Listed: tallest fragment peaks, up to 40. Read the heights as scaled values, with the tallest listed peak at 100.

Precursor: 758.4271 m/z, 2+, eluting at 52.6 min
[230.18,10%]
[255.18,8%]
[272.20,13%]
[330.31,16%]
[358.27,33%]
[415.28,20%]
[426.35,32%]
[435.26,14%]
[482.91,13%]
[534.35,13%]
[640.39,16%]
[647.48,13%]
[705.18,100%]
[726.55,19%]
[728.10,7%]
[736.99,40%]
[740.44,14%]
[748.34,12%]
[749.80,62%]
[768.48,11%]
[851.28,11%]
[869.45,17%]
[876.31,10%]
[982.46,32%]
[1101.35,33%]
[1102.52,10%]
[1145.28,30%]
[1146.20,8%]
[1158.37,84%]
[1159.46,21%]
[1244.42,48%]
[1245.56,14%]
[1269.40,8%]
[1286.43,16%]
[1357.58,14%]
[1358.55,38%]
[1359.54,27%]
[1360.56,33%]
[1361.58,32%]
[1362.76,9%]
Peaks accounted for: y2-NH3 = 255.18, y2 = 272.20, a1 = 330.31, b1 = 358.27, b2 = 415.28, y4 = 534.35, b4 = 640.39, y5 = 647.48, a5 = 740.44, y6 = 748.34, precursor-H2O++ = 749.80, b5 = 768.48, b6-H2O = 851.28, b6 = 869.45, y7 = 876.31, b7 = 982.46, y9 = 1101.35, y9 13C = 1102.52, b8 = 1145.28, b8 13C = 1146.20, y10 = 1158.37, y10 13C = 1159.46, b9 = 1244.42, b9 13C = 1245.56
Rank 1: [TMT6plex]-QGPQQTLYVPR - almost certain
Error: -0.8 ppm
Intensity explained: 57%
Bond coverage: 8 of 10
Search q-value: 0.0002
Source protein: Beta-galactosidase-1-like protein (GLB1L, Q6UWU2)
Organism: Homo sapiens
Residues the ladder does not order: P3-Q4, P10-R11

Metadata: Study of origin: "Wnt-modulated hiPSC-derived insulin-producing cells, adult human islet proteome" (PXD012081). Taxonomy: Homo sapiens. For digestion, trypsin was used. Setup: Orbitrap Fusion, CID. Fragment masses are of low resolution, good to about 0.5 m/z.